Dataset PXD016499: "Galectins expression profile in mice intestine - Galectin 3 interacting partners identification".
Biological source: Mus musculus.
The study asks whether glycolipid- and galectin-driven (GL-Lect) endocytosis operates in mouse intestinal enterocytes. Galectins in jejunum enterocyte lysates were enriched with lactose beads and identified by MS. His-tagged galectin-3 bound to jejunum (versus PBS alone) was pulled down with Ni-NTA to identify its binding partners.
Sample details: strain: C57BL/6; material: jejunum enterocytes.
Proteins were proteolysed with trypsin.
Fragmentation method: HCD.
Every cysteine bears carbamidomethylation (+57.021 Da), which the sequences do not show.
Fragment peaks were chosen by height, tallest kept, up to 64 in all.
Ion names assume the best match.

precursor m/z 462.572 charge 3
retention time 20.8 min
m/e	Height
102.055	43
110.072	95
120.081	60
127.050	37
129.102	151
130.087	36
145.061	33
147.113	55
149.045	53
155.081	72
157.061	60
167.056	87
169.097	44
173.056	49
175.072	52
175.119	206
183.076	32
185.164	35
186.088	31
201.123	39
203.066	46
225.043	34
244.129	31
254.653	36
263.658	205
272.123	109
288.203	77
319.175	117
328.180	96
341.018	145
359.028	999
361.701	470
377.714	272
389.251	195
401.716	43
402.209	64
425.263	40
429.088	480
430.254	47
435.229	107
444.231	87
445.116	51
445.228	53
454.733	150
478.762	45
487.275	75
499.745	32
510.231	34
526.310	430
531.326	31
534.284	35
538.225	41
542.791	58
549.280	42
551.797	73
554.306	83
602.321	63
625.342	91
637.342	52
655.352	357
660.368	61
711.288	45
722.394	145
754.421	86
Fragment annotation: 175.119 y1 +R, 531.326 y4 +EVK, 660.368 y5 +E, 430.254 y7++ +AK, 487.275 y8++ +N, 551.797 y9++ +E, 602.321 y10++ +T, 183.076 b2 +[Gln->pyro-Glu]-QA, 478.762 y8-NH3++, 542.791 y9-H2O++, 155.081 a2, 102.055 immonium E
Match: [Gln->pyro-Glu]-QATENAKEEVKR
Conf.: high
Modified residues: cyclisation to pyroglutamate on the N-terminus
Elemental formula: C57H96N18O22
Monoisotopic mass: 1384.6947 Da
Matched intensity: 11%
Bond coverage: 7 of 11
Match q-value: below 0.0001
From protein: Elongation factor 1-gamma (Eef1g, Q9D8N0)
Protein positions: 126-137
Taxon: Mus musculus
Observed mass: 1384.694 Da